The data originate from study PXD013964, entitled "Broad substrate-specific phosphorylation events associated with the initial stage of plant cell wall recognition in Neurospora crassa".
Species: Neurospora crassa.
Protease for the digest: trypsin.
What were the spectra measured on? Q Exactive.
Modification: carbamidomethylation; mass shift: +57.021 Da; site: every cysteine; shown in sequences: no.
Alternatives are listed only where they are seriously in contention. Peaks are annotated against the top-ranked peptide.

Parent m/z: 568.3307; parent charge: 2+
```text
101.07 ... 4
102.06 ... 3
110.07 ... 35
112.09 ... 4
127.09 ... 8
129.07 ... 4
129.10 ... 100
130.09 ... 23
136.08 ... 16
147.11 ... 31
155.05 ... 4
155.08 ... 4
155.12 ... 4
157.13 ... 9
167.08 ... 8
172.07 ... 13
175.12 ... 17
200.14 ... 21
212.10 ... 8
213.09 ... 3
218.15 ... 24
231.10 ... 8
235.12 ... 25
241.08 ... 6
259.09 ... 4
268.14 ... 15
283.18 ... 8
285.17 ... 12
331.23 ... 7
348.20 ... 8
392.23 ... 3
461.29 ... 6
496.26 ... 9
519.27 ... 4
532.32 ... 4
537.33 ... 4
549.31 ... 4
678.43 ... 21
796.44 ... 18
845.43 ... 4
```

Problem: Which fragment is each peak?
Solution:
147.11 y1
218.15 y2
331.23 y3
678.43 y6
259.09 b2
129.10 y1-H2O
130.09 y1-NH3
200.14 y2-H2O
241.08 b2-H2O
102.06 a1
231.10 a2
348.20 int. PHI
532.32 int. PHILA
110.07 H immonium

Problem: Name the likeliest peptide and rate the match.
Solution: EEAKPHILAK
Conf.: high